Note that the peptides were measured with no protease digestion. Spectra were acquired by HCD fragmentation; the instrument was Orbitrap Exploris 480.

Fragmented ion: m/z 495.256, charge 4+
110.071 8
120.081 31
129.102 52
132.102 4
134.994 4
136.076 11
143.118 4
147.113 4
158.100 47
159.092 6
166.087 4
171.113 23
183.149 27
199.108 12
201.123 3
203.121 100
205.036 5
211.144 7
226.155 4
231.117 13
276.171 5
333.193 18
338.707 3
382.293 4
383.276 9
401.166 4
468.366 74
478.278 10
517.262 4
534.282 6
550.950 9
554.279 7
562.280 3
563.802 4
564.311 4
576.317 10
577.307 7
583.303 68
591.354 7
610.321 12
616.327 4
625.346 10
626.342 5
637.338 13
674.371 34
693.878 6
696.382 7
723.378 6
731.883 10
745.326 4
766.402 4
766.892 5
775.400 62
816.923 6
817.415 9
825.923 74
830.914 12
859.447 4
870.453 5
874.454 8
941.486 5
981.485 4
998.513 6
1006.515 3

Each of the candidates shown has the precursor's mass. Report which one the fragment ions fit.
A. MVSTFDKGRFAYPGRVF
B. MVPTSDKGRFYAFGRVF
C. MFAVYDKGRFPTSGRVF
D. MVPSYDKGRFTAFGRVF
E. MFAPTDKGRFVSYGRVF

Answer B: MVPTSDKGRFYAFGRVF.

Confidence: 99%
Interpreted peaks:
y1: 166.087
y4: 478.278
y5: 625.346
y6: 696.382
y7: 859.447
y8: 1006.515
y10^2: 610.321
y11^2: 674.371
y12^2: 731.883
y13^2: 775.400
y14^2: 825.923
y14^3: 550.950
y15^2: 874.454
y15^3: 583.303
y16^3: 616.327
b2: 231.117
y13-18^2: 766.402
y13-17^2: 766.892
y14-18^2: 816.923
y14-17^2: 817.415
a2: 203.121
internal-PT-28: 171.113
internal-PT: 199.108
internal-PTSD: 401.166
Imm-F: 120.081
Imm-Y: 136.076